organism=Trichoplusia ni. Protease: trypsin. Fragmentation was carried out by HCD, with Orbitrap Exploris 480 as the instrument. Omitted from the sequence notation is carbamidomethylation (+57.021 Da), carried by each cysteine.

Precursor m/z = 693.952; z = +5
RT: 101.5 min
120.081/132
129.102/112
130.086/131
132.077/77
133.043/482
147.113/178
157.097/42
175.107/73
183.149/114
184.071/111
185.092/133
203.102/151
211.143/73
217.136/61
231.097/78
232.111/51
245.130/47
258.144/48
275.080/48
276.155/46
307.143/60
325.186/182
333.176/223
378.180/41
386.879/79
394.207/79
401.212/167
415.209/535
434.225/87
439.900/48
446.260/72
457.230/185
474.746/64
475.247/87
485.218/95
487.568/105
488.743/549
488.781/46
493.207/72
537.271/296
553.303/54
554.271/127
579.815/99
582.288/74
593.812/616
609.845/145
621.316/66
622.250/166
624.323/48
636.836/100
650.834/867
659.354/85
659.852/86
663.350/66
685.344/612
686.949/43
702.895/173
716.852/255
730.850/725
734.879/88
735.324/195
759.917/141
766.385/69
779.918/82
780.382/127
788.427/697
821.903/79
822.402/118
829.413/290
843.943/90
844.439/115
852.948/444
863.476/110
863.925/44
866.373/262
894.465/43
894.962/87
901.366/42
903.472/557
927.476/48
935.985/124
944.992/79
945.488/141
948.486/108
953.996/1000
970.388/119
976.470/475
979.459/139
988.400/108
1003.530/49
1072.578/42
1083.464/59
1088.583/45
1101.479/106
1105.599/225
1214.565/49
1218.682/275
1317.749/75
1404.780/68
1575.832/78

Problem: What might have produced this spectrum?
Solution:
- MRAVYAHFPINCVTTEGNSVIEIRNFLGEK (99%)

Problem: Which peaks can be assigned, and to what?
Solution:
mz,ion
120.08,immonium F
129.10,y1-H2O
130.09,y1-NH3
133.04,immonium C(cam)
147.11,y1
175.11,internal-TT-CO
183.15,internal-PI-CO
185.09,internal-TT-H2O
203.10,internal-TT
211.14,internal-PI
231.10,internal-TE
245.13,internal-FP
258.14,y2-H2O
275.08,internal-NC
276.16,y2
325.19,internal-PIN
333.18,y3
415.21,b7 2+
434.23,b11 3+
446.26,y4
485.22,internal-PINC
487.57,b12 3+
488.74,b8 2+
488.78,y8 2+
537.27,b9 2+
553.30,y9 2+
554.27,b14 3+
593.81,b10 2+
609.85,y10 2+
621.32,b5
650.83,b11 2+
702.90,y12 2+
730.85,b12 2+
759.92,y13 2+
779.92,y14-NH3 2+
780.38,b13 2+
788.43,y14 2+
821.90,b14-H2O 2+
822.40,b14-H2O 2+ isotope
829.41,b7
843.94,y15-H2O 2+
844.44,y15-NH3 2+
852.95,y15 2+
863.48,y7
894.47,y16-H2O 2+
894.96,y16-NH3 2+
903.47,y16 2+
944.99,y17-H2O 2+
945.49,y17-NH3 2+
954.00,y17 2+
1003.53,y18 2+
1105.60,y9
1218.68,y10
1317.75,y11
1404.78,y12

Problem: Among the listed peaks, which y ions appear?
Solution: y1, y2, y3, y4, y7, y8, y9, y10, y11, y12, y13, y14, y15, y16, y17 and y18.

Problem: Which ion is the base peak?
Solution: mz=953.996; ion=y17 2+; description=the last 17 residues (TTEGNSVIEIRNFLGEK), charge 2+

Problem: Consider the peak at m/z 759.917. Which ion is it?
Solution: Ion: y13 2+. m/z: 759.917. Corresponds to the last 13 residues (NSVIEIRNFLGEK), charge 2+.

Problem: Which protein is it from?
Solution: Large ribosomal subunit protein uL6 (LOC113497792, A0A7E5VYY3), residues 90 to 119.